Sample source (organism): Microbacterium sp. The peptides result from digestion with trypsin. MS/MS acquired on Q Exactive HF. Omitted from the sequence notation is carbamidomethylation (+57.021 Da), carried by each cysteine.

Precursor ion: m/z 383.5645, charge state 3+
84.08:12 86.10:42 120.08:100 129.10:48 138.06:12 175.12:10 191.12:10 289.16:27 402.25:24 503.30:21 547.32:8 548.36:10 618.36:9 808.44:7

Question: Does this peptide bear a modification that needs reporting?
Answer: None.

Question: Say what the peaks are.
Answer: y1 +R = 175.12, y2 +N = 289.16, y3 +L = 402.25, y4 +T = 503.30, y7 +GTF = 808.44, imm(K-17) = 84.08, imm(L/I) = 86.10, imm(F) = 120.08

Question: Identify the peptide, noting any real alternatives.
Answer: IKVGTFTLNR
Certainty: secure, 98%
Alternatives: none found